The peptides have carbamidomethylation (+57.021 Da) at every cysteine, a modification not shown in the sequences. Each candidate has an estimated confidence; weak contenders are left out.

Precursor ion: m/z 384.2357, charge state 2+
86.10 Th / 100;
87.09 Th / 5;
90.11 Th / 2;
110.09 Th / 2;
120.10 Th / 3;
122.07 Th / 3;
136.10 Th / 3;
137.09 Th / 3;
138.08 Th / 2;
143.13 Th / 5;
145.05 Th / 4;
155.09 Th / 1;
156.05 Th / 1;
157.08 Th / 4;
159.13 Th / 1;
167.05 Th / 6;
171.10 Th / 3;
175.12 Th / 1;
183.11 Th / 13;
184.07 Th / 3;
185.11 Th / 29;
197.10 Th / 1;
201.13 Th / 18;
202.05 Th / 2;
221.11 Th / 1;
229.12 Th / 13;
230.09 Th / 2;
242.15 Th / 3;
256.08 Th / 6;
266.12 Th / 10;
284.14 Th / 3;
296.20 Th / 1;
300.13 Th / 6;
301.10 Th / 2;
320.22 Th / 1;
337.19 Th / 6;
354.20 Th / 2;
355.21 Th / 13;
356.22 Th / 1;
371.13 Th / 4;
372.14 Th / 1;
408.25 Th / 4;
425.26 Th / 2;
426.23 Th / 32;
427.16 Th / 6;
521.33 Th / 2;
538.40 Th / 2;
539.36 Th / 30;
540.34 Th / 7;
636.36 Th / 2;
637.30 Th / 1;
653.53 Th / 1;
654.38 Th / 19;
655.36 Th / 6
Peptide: LDIAAVR(+10) 0.99
Modified residues: a heavy SILAC label on R7; Chemical formula: C27[13C]6H60N6[15N]4O10; Monoisotopic mass: 766.4577 Da; Share of listed intensity explained: 50%; Backbone bonds with an ion: 6 of 6; Protein: DNA mismatch repair protein Msh2 (MSH2, P43246); Protein positions: 302-308; Order not fixed by the main ion series: none
Ions assigned:
167.05: y1-H2O
185.11: y1
201.13: a2
229.12: b2
266.12: y2-H2O
284.14: y2
337.19: y3-H2O
355.21: y3
356.22: y3 isotope
408.25: y4-H2O
426.23: y4
427.16: y4 isotope
539.36: y5
540.34: y5 isotope
654.38: y6
655.36: y6 isotope

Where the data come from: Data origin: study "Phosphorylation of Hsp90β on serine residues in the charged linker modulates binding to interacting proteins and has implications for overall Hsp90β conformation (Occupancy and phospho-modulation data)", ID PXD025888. The sample was obtained from Homo sapiens. Tandem mass spectra were obtained on Orbitrap Fusion. Expect fragment mass errors of up to 0.5 m/z.